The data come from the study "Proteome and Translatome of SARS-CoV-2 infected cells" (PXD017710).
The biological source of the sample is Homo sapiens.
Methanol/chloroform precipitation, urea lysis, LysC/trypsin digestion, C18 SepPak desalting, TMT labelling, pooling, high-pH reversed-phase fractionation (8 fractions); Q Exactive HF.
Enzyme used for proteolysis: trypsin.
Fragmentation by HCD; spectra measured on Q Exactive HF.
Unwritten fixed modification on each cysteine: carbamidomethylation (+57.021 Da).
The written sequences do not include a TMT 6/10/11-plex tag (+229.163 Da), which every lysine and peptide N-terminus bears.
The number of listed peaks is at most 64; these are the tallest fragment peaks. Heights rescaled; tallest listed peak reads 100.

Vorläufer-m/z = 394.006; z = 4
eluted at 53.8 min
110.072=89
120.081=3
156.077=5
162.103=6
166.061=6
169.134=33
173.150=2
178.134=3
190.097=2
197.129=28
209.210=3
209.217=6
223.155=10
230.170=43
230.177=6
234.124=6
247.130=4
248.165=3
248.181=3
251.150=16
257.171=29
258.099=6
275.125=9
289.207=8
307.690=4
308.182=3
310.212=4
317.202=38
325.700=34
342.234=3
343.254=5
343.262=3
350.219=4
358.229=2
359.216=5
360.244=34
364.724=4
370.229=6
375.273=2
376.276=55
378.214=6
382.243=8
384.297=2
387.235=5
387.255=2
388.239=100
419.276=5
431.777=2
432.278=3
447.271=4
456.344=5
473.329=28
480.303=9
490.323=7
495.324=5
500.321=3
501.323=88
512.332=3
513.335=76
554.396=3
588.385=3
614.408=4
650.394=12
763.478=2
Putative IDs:
  SALLPVLHHK (99%)
Chemical formula: C68[13C]8H127N17[15N]2O16
Calculated mass: 1571.9917 Da
Intensity explained: 85%
Bonds covered: 9 of 9
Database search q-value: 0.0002
From protein: Sister chromatid cohesion protein PDS5 homolog B (PDS5B, Q9NTI5)
Protein's organism: Homo sapiens
Neutral mass: 1571.995 Da
Peak assignments:
110.072=89 [immonium H]
120.081=3 [?]
156.077=5 [?]
162.103=6 [?]
166.061=6 [?]
169.134=33 [int PV-CO]
173.150=2 [?]
178.134=3 [?]
190.097=2 [?]
197.129=28 [int PV]
209.210=3 [?]
209.217=6 [?]
223.155=10 [int LH-CO]
230.170=43 [tag ion]
230.177=6 [?]
234.124=6 [?]
247.130=4 [int HH-CO]
248.165=3 [?]
248.181=3 [?]
251.150=16 [int LH]
257.171=29 [y2++]
258.099=6 [?]
275.125=9 [int HH]
289.207=8 [a1]
307.690=4 [?]
308.182=3 [?]
310.212=4 [int LPV]
317.202=38 [b1]
325.700=34 [y3++]
342.234=3 [?]
343.254=5 [?]
343.262=3 [?]
350.219=4 [int VLH]
358.229=2 [y7+++]
359.216=5 [?]
360.244=34 [a2]
364.724=4 [?]
370.229=6 [b2-H2O]
375.273=2 [?]
376.276=55 [y1]
378.214=6 [?]
382.243=8 [y4++]
384.297=2 [?]
387.235=5 [?]
387.255=2 [?]
388.239=100 [b2]
419.276=5 [?]
431.777=2 [y5++]
432.278=3 [?]
447.271=4 [int PVLH]
456.344=5 [?]
473.329=28 [a3]
480.303=9 [y6++]
490.323=7 [?]
495.324=5 [y2-H2O]
500.321=3 [?]
501.323=88 [b3]
512.332=3 [?]
513.335=76 [y2]
554.396=3 [?]
588.385=3 [?]
614.408=4 [b4]
650.394=12 [y3]
763.478=2 [y4]